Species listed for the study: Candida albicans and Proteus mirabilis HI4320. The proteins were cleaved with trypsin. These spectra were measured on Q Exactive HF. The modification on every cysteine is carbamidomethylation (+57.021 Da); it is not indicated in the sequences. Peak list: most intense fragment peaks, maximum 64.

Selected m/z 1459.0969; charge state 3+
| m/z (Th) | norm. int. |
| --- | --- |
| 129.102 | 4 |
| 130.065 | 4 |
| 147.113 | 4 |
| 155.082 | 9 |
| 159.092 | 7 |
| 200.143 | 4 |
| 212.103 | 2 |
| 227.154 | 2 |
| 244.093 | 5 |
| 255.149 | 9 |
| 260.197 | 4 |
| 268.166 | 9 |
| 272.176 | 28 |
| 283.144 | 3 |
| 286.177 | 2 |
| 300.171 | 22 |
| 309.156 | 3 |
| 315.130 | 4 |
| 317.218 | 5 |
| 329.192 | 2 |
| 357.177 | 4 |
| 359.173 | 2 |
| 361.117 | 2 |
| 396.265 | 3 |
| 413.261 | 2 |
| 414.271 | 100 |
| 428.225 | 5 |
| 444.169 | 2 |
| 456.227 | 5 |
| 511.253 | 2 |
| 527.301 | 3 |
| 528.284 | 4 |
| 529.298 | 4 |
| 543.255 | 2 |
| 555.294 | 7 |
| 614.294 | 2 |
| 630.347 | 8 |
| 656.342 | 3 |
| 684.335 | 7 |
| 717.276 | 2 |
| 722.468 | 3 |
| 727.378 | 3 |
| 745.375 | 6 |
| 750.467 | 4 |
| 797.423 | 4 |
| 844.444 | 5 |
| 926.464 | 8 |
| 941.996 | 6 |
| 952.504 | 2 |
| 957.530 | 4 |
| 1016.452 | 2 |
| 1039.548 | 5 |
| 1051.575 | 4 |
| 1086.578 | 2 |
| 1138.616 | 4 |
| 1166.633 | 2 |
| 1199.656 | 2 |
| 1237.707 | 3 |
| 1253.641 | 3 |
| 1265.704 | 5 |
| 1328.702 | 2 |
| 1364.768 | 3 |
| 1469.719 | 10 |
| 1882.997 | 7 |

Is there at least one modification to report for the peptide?
None.

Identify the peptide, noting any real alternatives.
WLIDQAECIVTLWDNRPIAVVPPNFVELEIVDTDPGLK (confidence 0.99)

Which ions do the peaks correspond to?
y1-H2O: 129.102
y1: 147.113
int(PG): 155.082
imm(W): 159.092
int(PN): 212.103
int(DQ): 244.093
y2: 260.197
int(PGL): 268.166
a2: 272.176
b2: 300.171
int(PPN): 309.156
int(DQA): 315.130
y3: 317.218
int(IDQ): 357.177
int(PNF): 359.173
int(AEC): 361.117
b3: 413.261
y4: 414.271
int(PPNF): 456.227
b4: 528.284
y5: 529.298
int(PPNFV): 555.294
y6: 630.347
b5: 656.342
int(PPNFVE): 684.335
b6: 727.378
y7: 745.375
y8: 844.444
y17 2+: 941.996
y9: 957.530
b8: 1016.452
y10: 1086.578
y11: 1199.656
y12: 1328.702
y17: 1882.997

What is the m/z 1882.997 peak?
m/z 1882.997 is due to y17, that is, the last 17 residues (PPNFVELEIVDTDPGLK), charge 1+.

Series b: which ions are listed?
b2, b3, b4, b5, b6 and b8.

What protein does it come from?
Elongation factor P (efp, B4EXC9, Proteus mirabilis), residues 106 to 143.